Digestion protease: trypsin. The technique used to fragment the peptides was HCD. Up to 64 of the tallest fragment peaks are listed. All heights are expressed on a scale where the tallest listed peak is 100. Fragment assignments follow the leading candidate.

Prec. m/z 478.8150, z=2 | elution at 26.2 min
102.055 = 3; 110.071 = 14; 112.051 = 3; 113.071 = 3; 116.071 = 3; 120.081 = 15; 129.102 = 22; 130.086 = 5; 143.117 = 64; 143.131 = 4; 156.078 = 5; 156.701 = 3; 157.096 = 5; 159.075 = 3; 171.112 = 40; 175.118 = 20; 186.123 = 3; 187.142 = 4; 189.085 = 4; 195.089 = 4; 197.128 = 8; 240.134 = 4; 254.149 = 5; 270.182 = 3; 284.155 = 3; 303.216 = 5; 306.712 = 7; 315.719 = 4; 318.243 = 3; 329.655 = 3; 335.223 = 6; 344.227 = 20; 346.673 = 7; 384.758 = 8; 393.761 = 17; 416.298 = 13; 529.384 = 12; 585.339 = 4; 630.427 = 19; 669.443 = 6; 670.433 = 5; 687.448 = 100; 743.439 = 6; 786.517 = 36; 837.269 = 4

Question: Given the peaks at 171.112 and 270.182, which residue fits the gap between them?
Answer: Gap 99.070: valine (V), residue mass 99.068.

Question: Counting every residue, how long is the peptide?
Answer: The peptide is 9 residues long.

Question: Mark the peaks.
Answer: internal-VG-CO 129.102, a2 143.117, internal-VG 157.096, internal-GT 159.075, b2 171.112, y1 175.118, b3 270.182, y2 303.216, y5-H2O(2+) 306.712, y5(2+) 315.719, y6-H2O(2+) 335.223, y6(2+) 344.227, y7-H2O(2+) 384.758, y7(2+) 393.761, y3 416.298, y4 529.384, y5 630.427, y6-H2O 669.443, y6 687.448, y7 786.517

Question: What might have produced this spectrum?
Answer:
#1 GLVGTIIKR | 99%

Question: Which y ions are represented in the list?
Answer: y1, y2, y3, y4, y5, y6 and y7.

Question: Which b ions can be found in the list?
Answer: b2 and b3.